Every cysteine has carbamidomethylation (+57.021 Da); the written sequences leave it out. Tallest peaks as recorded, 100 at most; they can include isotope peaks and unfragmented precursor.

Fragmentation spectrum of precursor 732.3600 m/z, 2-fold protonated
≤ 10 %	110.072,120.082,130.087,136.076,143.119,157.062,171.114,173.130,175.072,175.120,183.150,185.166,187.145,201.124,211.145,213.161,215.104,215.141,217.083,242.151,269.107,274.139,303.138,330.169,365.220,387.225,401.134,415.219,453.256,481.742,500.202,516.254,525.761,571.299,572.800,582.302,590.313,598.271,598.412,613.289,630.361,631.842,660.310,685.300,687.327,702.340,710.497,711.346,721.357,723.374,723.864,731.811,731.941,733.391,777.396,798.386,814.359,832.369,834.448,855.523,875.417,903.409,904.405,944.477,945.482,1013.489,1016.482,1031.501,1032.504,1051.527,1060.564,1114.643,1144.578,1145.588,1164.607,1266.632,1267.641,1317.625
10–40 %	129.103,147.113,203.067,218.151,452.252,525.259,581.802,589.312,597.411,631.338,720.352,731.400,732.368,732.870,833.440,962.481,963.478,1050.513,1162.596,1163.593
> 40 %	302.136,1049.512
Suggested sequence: SDVLSEIMHSFAK
Conf.: good, 90%
Alternative assignments: none close
Modifications: none
Calculated monoisotopic mass: 1462.7126 Da
Precursor mass error: -4.9 ppm
Explained intensity: 80%
Backbone bonds with an ion: 11 of 12
Source protein: Importin-5 (IPO5, O00410)
Organism: Homo sapiens
Measured neutral mass: 1462.705 Da
Annotated peaks: 147.11 y1, 218.15 y2, 365.22 y3, 452.25 y4, 589.31 y5, 720.35 y6, 833.44 y7, 962.48 y8, 481.74 y8(2+), 1049.51 y9, 525.26 y9(2+), 1162.60 y10, 581.80 y10(2+), 631.34 y11(2+), 203.07 b2, 302.14 b3, 415.22 b4, 875.42 b8, 1317.63 b12, 129.10 y1-18, 130.09 y1-17, 201.12 y2-17, 571.30 y5-18, 702.34 y6-18, 944.48 y8-18, 1031.50 y9-18, 516.25 y9-18(2+), 1144.58 y10-18, 572.80 y10-18(2+), 613.29 b6-18, 175.07 a2, 274.14 a3, 387.23 a4, 732.37 precursor(2+), 185.17 internal VL-28, 213.16 internal VL, 215.10 internal DV, 217.08 internal SE, 269.11 internal MH, 330.17 internal LSE, 110.07 imm H, 120.08 imm F, 303.14 b3+i, 453.26 y4+i, 525.76 y9(2+)+i, 582.30 y10(2+)+i, 590.31 y5+i, 631.84 y11(2+)+i, 721.36 y6+i, 732.87 precursor(2+)+i, 834.45 y7+i, 945.48 y8-18+i, 963.48 y8+i, 1032.50 y9-18+i, 1050.51 y9+i, 1145.59 y10-18+i, 1163.59 y10+i

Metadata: Sample: Homo sapiens. The spectra were recorded with HCD fragmentation.